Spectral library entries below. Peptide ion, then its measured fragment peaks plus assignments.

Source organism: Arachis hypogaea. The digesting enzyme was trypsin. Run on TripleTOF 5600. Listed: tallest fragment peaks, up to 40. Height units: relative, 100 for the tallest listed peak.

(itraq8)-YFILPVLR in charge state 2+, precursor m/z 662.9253
136.0704 8
141.0907 5
145.1001 8
147.1035 6
175.1169 13 y(1)
197.1234 5
201.1791 14
203.1834 6
205.1879 5
219.1857 6
221.1919 5
255.0832 14
259.0917 4
271.1727 7 y(2)-NH3
305.2025 8
310.2178 5
311.1344 5
418.2908 14
451.3147 11
451.3325 5
467.3000 7 y(4)-NH3
468.2697 9 b(1)
468.2920 10
484.3212 12 y(4)
484.3408 7
531.3734 4
597.4083 7 y(5)
615.3461 8 b(2)
645.4258 5
766.4664 5
774.4746 7
841.4996 5 b(4)
841.5373 6
857.5618 12 y(7)
857.5891 7
858.5851 9
1020.6141 13
1020.6417 49
1020.6763 21
1324.8486 100
Chance of being right: 99%

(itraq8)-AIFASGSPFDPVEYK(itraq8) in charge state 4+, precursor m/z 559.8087
136.0716 32
141.0951 18
143.0985 17
145.1037 19
147.1063 12
169.1293 26
175.1161 12
185.0840 10
197.1260 11
201.1796 31
203.1825 14
217.1330 30
219.1845 20
219.1956 18
221.1939 15
288.1786 10
305.2127 14 tag ion
314.1534 10
348.2543 11 a(1)
360.1548 86 int. PFD
376.2445 100 b(1)
376.2642 27
442.2682 11
451.3176 81 y(1)
461.3369 16 a(2)
489.3148 44
489.3352 92 b(2)
614.3658 18
614.3887 36 y(2)
636.4033 57 b(3)
695.3370 10
707.4191 10
707.4513 21 b(4)
743.4209 34 y(3)
743.4460 17
776.4622 9 b(5)-H2O
920.5004 11 b(7)-H2O
920.5498 18
938.5236 13 b(7)
939.5553 34 y(5)
Chance of being right: 99%

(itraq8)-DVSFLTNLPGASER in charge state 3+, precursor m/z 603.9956
132.0809 11
136.0768 6
147.1070 7
155.0795 13 int. PG
175.1144 10
201.1809 14
219.1910 16
226.1196 7 int. PGA
255.0886 8
259.0922 7
305.2111 8 tag ion
323.2242 8
376.2435 11
391.1949 8 y(3)
418.2965 8
420.2312 40 b(1)
420.2538 23
447.2820 8
451.3189 14
491.3120 7 a(2)
519.2445 13 y(5)
519.2604 13
519.2994 8
519.3159 9 b(2)
588.3328 31 b(3)-H2O
588.3516 6
599.2706 10 y(6)-NH3
606.3313 18 b(3)
606.3530 21
616.3094 100 y(6)
616.3144 7
725.4197 10
729.3872 7 y(7)
735.4153 6
753.4142 12 b(4)
753.4362 8
754.4252 13
866.5147 11
944.4705 9 y(9)
949.5306 8 b(6)-H2O
Chance of being right: 99%